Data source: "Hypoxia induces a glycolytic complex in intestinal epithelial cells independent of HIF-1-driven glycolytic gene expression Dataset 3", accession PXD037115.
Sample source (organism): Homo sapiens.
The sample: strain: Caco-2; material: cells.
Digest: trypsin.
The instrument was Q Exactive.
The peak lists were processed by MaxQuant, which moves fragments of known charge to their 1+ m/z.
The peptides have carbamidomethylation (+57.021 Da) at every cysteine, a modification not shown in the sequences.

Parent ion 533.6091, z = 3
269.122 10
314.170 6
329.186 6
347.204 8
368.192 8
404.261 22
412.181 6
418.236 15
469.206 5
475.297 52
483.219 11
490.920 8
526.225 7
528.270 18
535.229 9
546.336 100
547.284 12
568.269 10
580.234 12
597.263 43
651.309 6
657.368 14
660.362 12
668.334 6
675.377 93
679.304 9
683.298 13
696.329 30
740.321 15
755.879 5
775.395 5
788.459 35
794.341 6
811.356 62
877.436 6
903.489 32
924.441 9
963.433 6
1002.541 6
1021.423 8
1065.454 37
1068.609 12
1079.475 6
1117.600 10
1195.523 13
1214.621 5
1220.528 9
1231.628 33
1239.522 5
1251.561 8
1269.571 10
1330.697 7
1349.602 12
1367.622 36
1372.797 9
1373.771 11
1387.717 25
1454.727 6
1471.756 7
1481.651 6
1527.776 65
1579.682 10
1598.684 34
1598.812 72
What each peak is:
  269.122 b4+
  314.170 internal-LEA
  329.186 y6-H2O++
  368.192 b5+
  404.261 y3+
  475.297 y4+
  483.219 b6+
  490.920 y14+++
  546.336 y5+
  580.234 b7-NH3+
  597.263 b7+
  657.368 y6-H2O+
  668.334 a8+
  675.377 y6+
  679.304 b8-NH3+
  696.329 b8+
  755.879 y15-NH3++
  788.459 y7+
  811.356 b9+
  903.489 y8+
  924.441 b10+
  1231.628 y11+
  1330.697 y12+
  1387.717 y13+
  1527.776 y15+
  1598.812 precursor+
Sequence: AGT[-18.0106]GVDNVDLEAATRK
Posterior probability: 0.85
Runners-up: none found
Modified residues: dehydration on T3
Chemical formula: C66H111N21O25
Calculated mass: 1597.8060 Da
Error: -0.3 ppm
Intensity explained: 65%
Bond coverage: 13 of 15
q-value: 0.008
Source protein: D-3-phosphoglycerate dehydrogenase (PHGDH, O43175)
Taxon: Homo sapiens
Neutral mass: 1597.805 Da
Residues the ladder does not order: T14-K16